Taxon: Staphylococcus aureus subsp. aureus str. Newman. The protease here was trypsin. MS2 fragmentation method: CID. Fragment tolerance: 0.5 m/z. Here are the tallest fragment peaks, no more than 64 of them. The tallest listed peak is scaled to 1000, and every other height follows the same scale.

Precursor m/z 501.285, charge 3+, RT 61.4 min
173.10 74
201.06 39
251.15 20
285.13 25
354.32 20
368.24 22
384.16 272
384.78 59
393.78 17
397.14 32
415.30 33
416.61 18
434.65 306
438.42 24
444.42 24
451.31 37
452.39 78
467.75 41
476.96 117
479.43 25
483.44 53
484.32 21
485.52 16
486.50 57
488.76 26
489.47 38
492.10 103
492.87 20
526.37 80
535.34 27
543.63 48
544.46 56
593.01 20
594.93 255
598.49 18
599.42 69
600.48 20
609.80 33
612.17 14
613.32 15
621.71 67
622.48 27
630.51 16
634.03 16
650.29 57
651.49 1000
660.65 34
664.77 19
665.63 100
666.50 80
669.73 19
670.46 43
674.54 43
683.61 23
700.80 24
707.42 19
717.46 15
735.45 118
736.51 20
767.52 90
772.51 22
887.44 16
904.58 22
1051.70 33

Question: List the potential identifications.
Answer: TVLHFHPALAPYK(+8.01)
Posterior probability: 0.99

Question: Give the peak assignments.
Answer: 651.49 [y11++] | 434.65 [y11+++] | 384.16 [y7++] | 594.93 [y10++] | 735.45 [b6+] | 665.63 [b12-H2O++] | 767.52 [y7+] | 526.37 [y9++] | 452.39 [b8++] | 173.10 [a2+] | 599.42 [y5+] | 544.46 [b10++] | 670.46 [y6+] | 674.54 [b12++] | 201.06 [b2+] | 451.31 [b4+] | 1051.70 [y9+] | 415.30 [y3+] | 904.58 [y8+] | 368.24 [b6++] | 593.01 [b11++] | 600.48 [y5+ M+1] | 736.51 [b6+ M+1]

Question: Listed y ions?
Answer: y3, y5, y6, y7, y8, y9, y10 and y11.